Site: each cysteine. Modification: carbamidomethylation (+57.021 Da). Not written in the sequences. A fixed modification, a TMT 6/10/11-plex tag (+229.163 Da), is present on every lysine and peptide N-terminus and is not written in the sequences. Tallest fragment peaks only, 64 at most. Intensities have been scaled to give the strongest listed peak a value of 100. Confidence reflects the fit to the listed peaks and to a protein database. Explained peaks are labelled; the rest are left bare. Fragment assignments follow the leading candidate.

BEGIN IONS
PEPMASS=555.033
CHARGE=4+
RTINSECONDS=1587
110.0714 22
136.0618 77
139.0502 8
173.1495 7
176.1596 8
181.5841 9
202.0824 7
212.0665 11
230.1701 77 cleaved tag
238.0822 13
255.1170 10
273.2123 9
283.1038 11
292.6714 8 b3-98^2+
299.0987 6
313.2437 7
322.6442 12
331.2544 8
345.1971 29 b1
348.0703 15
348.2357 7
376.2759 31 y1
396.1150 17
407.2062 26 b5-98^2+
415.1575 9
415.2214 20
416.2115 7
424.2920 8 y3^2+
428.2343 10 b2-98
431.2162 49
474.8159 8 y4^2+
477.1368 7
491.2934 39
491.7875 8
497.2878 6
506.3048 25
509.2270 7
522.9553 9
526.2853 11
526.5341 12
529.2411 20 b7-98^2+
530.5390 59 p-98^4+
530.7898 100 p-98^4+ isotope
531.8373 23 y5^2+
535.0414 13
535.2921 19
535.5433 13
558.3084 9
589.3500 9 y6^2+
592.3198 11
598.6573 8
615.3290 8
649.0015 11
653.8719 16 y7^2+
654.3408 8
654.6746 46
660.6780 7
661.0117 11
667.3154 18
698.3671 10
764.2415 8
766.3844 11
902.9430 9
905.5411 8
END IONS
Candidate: DT(+79.97)RNDEDNTNKK
Match confidence: confident, 99%
Calculated mass: 2216.1043 Da
Intensity explained: 38%
Cleavages seen: 7 of 11
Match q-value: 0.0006
Protein: Alpha/beta-hydrolase, putative (PF3D7_1328500, A0A5K1K859)
Residues: 14-25
Organism: Plasmodium falciparum
Precursor neutral mass: 2216.103 Da
Residues whose order the peaks leave open: T2-D5, N10-K11

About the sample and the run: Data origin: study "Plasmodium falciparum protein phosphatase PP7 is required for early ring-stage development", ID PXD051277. Derived from Plasmodium falciparum 3D7. The sample: strain: 3D7 DiCre PP7-HA:loxP; material: schizonts (saponin-lysed parasite pellet); medium: RPMI 1640 with Albumax II in human erythrocytes; extract: SMOAC phosphopeptide enrichment, basic reversed-phase fractionation; tmt channels: vehicle (DMSO) vs rapamycin-induced PP7 disruption, 5 each; fraction: fraction 4. Digest: trypsin. The instrument in this experiment was Orbitrap Eclipse; ions were fragmented by HCD.